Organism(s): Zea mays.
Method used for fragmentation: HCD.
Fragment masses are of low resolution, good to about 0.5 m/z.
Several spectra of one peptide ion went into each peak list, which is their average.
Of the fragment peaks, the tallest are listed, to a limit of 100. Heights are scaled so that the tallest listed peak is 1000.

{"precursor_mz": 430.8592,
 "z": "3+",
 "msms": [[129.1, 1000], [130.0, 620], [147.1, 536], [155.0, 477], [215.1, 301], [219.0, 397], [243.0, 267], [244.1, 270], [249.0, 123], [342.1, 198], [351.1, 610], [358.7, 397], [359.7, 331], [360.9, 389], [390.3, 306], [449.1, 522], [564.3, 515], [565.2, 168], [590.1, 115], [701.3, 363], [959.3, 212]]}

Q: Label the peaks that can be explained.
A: y1+ +K at 147.1 | y5+ at 449.1 | y6+ +D at 564.3 | y7+ +H at 701.3 | y7++ at 351.1 | y9+ +EE at 959.3 | b2+ +AM(+15.99) at 219.0 | b5+ +IEE at 590.1 | y1-H2O+ at 129.1 | y3-H2O+ at 243.0 | y3-NH3+ at 244.1 | y7-H2O++ at 342.1 | y6+ M+1 at 565.2

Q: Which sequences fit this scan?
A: AM(+15.99)IEEHDTSGGK [99%]

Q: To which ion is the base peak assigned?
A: The m/z 129.1 peak is y1-H2O+, meaning the last residue (K), charge 1+ after loss of water.